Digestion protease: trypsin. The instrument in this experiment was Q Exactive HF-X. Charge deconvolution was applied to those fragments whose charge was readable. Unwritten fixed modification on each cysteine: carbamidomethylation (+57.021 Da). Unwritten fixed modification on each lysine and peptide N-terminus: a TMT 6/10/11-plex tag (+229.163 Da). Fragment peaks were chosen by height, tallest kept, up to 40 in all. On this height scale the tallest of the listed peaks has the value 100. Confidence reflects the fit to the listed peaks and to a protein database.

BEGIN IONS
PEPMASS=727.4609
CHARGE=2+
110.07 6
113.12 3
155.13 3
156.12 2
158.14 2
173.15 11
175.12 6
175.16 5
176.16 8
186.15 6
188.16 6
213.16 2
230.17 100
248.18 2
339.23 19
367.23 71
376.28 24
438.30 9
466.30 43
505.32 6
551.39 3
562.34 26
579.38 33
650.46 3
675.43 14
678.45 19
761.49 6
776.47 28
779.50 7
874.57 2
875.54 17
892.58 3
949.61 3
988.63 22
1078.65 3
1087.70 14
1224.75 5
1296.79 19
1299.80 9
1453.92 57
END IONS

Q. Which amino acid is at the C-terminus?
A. K, that is, lysine.

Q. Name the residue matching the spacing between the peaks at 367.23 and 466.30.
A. The residue mass of valine (V) is 99.07, which matches the gap of 99.07.

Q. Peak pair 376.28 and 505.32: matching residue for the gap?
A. Subtraction gives 129.04, which matches the residue mass of glutamate (E) (129.04).

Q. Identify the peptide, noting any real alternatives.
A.
#1 HVLVTLGEK: 99%

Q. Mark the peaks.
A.
| m/z | ion |
|---|---|
| 376.28 | y1+ |
| 505.32 | y2+ |
| 562.34 | y3+ |
| 675.43 | y4+ |
| 776.47 | y5+ |
| 875.54 | y6+ |
| 988.63 | y7+ |
| 1087.70 | y8+ |
| 367.23 | b1+ |
| 466.30 | b2+ |
| 579.38 | b3+ |
| 678.45 | b4+ |
| 779.50 | b5+ |
| 892.58 | b6+ |
| 949.61 | b7+ |
| 1078.65 | b8+ |
| 761.49 | b5-H2O+ |
| 874.57 | b6-H2O+ |
| 339.23 | a1+ |
| 438.30 | a2+ |
| 551.39 | a3+ |
| 650.46 | a4+ |
| 1453.92 | p+ |
| 213.16 | internal VL |
| 110.07 | immonium H |
| 230.17 | cleaved tag |

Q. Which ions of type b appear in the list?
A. b1, b2, b3, b4, b5, b6, b7 and b8.

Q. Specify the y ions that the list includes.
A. y1, y2, y3, y4, y5, y6, y7 and y8.